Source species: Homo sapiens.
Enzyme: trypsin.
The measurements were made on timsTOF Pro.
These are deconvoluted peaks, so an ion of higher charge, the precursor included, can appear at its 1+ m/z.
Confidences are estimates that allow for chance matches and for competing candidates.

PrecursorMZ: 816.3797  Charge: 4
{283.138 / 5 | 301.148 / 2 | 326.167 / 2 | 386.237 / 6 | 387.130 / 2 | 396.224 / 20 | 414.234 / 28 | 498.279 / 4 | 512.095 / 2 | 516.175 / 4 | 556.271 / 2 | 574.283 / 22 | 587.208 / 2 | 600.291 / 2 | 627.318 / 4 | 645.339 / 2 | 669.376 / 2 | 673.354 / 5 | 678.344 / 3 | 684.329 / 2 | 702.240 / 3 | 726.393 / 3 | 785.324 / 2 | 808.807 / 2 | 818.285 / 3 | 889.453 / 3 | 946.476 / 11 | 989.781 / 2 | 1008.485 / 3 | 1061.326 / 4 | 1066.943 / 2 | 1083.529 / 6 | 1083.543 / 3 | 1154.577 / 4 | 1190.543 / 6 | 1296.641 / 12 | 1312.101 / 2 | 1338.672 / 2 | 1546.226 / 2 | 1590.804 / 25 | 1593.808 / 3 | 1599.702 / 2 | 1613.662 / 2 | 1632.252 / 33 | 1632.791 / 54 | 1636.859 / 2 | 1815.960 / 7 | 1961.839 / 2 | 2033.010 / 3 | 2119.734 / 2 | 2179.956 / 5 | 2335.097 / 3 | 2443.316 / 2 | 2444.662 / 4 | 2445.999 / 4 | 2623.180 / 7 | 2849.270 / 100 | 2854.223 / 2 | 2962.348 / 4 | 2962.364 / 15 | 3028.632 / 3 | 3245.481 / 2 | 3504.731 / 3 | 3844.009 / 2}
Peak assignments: 498.279 y4, 627.318 y5 +E, 726.393 y6 +V, 889.453 y7 +Y, 946.476 y8 +G, 1083.529 y9 +H, 1154.577 y10 +A, 1590.804 y14, 1815.960 y16 +PK, 2033.010 y18 +GC[Carbamidomethyl], 678.344 y18³⁺, 2623.180 y23, 1312.101 y23²⁺, 2849.270 y25 +PE, 2962.348 y26 +L, 301.148 b3 +GDK, 414.234 b4 +L, 2179.956 b20, 1008.485 y18-NH3²⁺, 283.138 b3-H2O, 396.224 b4-H2O, 386.237 a4, 516.175 int. PEC[Carbamidomethyl]E, 645.339 int. PPEIAH, 702.240 int. PEC[Carbamidomethyl]EAD
Candidate: GDKLPEC[Carbamidomethyl]EADDGC[Carbamidomethyl]PKPPEIAHGYVEHSVR (highly likely)
Theoretical neutral mass: 3261.4819 Da
Precursor error: +2.4 ppm
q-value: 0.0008
Protein: Haptoglobin (HP, P00738)
Protein positions: 80-108